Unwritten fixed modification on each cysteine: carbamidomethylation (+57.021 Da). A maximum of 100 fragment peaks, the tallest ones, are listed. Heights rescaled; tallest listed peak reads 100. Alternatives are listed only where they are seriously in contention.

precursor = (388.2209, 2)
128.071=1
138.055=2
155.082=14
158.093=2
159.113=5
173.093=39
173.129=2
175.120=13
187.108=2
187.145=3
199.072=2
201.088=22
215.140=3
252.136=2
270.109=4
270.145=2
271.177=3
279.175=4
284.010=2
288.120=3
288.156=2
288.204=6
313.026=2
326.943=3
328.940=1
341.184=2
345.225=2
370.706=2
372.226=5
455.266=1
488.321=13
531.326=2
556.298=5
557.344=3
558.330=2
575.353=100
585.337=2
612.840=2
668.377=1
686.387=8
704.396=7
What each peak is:
- y(1) +R, 175.12
- y(2) +L, 288.20
- y(4) +VT, 488.32
- y(5) +S, 575.35
- y(6) +E, 704.40
- b(2) +AE, 201.09
- b(3) +S, 288.12
- y(1)-NH3, 158.09
- y(2)-NH3, 271.18
- y(3)-NH3, 372.23
- y(5)-H2O, 557.34
- y(5)-NH3, 558.33
- y(5)-H2O 2+, 279.18
- y(6)-H2O, 686.39
- b(3)-H2O, 270.11
- a(2), 173.09
- internal-SV-CO, 159.11
- internal-SV, 187.11
- internal-TL-CO, 187.15
- internal-TL, 215.14
- internal-SVT-H2O, 270.15
- internal-SVT, 288.16
Best candidate: AESVTLR
Match confidence: almost certain
Modifications: none | Theoretical neutral mass: 774.4236 Da | Error: +4.7 ppm | Share of listed intensity explained: 83% | From protein: Fermitin family homolog 3 (FERMT3, Q86UX7) | Neutral mass: 774.427 Da | Stretches of unproven order: V4-T5

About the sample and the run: Sample from Homo sapiens. Fragmented using HCD.